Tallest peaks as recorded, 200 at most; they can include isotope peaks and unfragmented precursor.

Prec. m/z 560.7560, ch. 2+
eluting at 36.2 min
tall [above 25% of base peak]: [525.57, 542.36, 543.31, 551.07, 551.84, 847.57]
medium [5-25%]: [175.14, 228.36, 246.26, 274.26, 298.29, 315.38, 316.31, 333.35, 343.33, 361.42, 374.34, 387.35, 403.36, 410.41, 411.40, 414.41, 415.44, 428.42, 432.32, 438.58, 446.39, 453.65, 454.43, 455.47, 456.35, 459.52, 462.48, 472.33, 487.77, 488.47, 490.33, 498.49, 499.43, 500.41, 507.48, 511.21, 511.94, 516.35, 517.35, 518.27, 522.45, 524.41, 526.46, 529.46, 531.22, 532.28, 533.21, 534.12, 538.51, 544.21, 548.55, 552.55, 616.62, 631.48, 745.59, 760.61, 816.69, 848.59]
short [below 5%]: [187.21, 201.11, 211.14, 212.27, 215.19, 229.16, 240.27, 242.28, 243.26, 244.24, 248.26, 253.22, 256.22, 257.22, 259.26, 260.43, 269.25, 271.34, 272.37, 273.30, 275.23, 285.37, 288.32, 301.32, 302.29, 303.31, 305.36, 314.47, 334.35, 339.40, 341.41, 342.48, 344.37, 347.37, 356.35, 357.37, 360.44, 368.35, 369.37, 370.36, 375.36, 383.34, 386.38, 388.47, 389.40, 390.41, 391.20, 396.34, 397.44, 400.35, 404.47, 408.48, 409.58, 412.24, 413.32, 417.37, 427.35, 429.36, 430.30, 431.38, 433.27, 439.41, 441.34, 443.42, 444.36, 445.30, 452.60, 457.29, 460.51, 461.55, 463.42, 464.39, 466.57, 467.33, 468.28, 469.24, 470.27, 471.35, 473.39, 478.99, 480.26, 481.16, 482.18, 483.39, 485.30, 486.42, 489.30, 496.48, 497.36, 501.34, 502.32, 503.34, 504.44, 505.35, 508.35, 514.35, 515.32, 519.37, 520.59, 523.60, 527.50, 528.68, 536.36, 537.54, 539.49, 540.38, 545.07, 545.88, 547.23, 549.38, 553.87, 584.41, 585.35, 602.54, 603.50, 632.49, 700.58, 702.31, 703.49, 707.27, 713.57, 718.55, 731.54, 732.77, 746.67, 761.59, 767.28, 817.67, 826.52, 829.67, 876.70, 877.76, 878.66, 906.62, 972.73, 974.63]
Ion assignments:
mz,ion
175.14,y1 +R
403.36,y3 +NN
316.31,y5^2 +LD
847.57,y7 +SE
511.21,y8^2 +C[Propionamide]
274.26,b2 +VC[Propionamide]
490.33,b4 +SE
256.22,b2-H2O
246.26,a2
333.35,a3
848.59,y7 13C
Call: VC[Propionamide]SELDNNR
How sure: probable, 90%
Modified residues: propionamide on C2 | Monoisotopic mass: 1119.4979 Da | Precursor mass error: -0.4 ppm | Bond coverage: 5 of 8 | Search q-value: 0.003 | Source protein: Epidermal growth factor receptor substrate 15 (EPS15, P42566) | Residues: 585-593 | Species: Homo sapiens

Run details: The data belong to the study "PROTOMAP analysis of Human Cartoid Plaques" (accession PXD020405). This one is from Homo sapiens. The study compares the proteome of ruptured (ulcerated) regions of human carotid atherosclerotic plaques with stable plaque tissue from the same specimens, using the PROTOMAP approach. Recorded for this sample: material: carotid atherosclerotic plaque tissue; clinical group: carotid atherosclerosis; method: SDS-PAGE in-gel tryptic digest, label-free LC-MS/MS; fraction: gel band 4. Proteolysis: trypsin. The fragmentation method was CID. Expect fragment mass errors of up to 0.5 m/z.